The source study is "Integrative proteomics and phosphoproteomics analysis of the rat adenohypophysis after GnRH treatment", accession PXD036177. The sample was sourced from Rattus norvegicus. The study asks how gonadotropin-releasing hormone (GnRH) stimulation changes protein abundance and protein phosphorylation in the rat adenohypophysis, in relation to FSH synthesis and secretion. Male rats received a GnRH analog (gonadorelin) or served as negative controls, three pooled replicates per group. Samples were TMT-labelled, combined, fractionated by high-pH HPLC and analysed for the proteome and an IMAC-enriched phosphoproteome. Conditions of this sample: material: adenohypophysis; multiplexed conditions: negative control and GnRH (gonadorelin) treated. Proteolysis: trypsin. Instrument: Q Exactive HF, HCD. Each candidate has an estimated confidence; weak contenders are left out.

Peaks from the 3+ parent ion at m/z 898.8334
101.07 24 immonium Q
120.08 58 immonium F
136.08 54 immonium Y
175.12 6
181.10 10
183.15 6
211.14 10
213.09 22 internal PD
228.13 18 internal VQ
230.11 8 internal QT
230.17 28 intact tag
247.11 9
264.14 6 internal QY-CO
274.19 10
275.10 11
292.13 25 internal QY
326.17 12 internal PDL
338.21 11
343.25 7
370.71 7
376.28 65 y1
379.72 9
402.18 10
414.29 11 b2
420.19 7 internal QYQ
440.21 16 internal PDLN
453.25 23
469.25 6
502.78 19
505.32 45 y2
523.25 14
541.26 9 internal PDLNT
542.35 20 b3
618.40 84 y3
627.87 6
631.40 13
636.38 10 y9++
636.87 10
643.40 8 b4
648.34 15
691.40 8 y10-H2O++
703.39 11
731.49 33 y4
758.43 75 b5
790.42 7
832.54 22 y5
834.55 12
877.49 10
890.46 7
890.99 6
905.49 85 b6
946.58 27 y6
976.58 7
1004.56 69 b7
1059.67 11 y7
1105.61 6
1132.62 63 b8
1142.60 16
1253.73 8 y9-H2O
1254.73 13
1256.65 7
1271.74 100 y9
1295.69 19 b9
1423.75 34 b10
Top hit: (tmt)-AIQTDFVQYQPDLNTILEK(tmt) (prob. 99%)
Elemental formula: C117[13C]8H198N26[15N]2O37 | Theoretical neutral mass: 2693.4682 Da | Mass error: +3.8 ppm | Intensity explained: 78% | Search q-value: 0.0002 | Source protein: Syntaphilin (Snph, B5DF41) | Residues: 313-331 | Neutral mass: 2693.478 Da